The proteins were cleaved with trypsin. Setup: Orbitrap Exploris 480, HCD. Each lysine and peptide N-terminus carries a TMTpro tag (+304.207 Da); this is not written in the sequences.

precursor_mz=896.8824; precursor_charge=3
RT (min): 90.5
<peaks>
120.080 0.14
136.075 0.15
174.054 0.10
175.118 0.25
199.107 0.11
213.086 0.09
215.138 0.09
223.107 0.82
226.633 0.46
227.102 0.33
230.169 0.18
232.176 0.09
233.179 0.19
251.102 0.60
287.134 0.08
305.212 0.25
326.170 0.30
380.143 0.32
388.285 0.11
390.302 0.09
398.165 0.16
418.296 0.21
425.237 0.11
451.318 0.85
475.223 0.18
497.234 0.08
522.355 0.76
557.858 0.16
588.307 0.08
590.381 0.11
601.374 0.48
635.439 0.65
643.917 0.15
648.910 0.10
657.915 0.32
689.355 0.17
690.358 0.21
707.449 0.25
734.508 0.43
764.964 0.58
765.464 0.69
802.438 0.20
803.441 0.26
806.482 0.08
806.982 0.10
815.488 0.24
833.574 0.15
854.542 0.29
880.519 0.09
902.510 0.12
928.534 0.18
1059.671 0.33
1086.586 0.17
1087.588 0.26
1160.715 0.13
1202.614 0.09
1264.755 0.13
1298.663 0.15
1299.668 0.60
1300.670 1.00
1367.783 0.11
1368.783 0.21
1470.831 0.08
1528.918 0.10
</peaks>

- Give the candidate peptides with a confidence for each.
  LKYTSIVDTPEVVLAK
Confidence: 0.99

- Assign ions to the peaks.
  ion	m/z
y1	451.318
y2	522.355
y3	635.439
y4	734.508
y5	833.574
y7	1059.671
y8	1160.715
b1	418.296
b4 2+	557.858
b5 2+	601.374
b6 2+	657.915
b7 2+	707.449
b8	1528.918
b8 2+	764.964
b9 2+	815.488
b11 2+	928.534
b6-H2O 2+	648.910
b9-H2O 2+	806.482
a1	390.302
int. PEV	326.170
int. PEVV	425.237
Imm-Y	136.075
tag ion	305.212
b8 2+ isotope	765.464
b9-H2O 2+ isotope	806.982

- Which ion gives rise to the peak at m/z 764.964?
  The peak at m/z 764.964 belongs to b8 2+, i.e. the first 8 residues (LKYTSIVD), charge 2+.

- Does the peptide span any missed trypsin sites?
  It contains 1, located after K2.

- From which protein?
  Nebulin (Neb, A0A571BF58), residues 4636 to 4651.